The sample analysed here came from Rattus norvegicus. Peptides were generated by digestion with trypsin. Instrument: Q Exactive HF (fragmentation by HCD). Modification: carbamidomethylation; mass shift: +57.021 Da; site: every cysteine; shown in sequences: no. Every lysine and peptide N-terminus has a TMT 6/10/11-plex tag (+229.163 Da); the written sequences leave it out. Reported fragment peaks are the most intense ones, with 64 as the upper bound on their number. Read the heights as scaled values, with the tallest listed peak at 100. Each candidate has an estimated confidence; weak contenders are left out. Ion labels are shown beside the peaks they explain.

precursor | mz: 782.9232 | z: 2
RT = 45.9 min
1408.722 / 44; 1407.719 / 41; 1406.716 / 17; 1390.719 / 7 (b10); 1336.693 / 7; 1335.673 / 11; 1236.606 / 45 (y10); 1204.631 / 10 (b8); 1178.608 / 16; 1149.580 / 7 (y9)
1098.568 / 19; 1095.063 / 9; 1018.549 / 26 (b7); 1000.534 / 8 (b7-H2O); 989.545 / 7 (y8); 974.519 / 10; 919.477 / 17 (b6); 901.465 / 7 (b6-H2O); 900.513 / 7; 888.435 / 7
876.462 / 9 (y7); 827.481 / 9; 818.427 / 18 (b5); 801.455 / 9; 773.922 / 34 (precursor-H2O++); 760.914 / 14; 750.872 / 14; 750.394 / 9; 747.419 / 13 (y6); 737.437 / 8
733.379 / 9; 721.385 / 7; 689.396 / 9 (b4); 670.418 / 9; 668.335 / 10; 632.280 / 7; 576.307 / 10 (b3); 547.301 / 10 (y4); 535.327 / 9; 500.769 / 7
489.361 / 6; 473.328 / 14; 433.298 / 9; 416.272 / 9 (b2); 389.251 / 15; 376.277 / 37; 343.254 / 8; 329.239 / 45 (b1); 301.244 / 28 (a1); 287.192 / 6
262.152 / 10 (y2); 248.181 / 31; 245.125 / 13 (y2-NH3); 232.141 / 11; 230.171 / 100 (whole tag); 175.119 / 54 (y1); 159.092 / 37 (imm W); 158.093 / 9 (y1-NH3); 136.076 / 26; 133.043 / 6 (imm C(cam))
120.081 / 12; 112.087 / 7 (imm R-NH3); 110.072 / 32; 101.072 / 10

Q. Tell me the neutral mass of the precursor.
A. Neutral mass = 2 × (m/z − 1.00728) = 1563.832 Da.

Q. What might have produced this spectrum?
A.
- VSCLETVWVSR, 0.99

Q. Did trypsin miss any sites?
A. No, none.